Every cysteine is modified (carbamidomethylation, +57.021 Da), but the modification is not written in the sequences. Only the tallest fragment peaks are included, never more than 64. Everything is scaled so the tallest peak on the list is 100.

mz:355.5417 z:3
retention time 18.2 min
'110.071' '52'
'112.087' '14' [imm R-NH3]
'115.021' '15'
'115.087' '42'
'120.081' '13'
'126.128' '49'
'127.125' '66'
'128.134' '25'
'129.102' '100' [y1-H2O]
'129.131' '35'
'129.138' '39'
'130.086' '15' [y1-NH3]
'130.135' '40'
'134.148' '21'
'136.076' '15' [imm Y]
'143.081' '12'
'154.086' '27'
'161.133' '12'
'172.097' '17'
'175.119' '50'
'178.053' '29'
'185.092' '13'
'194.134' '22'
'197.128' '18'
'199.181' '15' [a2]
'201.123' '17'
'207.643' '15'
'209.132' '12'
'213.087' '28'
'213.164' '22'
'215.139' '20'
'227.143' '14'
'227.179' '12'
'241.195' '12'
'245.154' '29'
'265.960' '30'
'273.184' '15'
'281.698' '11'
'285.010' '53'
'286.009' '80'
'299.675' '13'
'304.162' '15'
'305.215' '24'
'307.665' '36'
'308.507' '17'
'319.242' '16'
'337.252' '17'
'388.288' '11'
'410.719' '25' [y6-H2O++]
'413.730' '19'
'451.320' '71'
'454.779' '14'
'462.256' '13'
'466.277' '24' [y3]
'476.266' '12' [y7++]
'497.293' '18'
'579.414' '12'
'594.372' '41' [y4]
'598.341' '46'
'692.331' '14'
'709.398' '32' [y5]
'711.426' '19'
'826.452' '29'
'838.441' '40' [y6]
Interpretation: IIEDKRYK (0.90)
Precursor error: +0.6 ppm; Species: Mus musculus; Measured neutral mass: 1063.603 Da; Residues whose order the peaks leave open: R6-K8

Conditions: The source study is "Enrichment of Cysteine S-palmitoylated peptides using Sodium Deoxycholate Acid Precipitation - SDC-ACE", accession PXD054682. Organisms in this study: Acyrthosiphon pisum and Mus musculus. Recorded for this sample: material: tissue membrane protein fraction (pooled TMT mix of six tissues); tmt channels: kidney, heart, brain, liver, brown adipose tissue, white adipose tissue (2 replicates each), tissue mixture; extract: SDC-ACE enriched de-palmitoylated peptides; method: TMTpro labelling, high pH RP fractionation, Orbitrap Exploris 480, HCD; fraction: high pH fraction 03. Proteins were digested with trypsin. Which fragmentation method? HCD.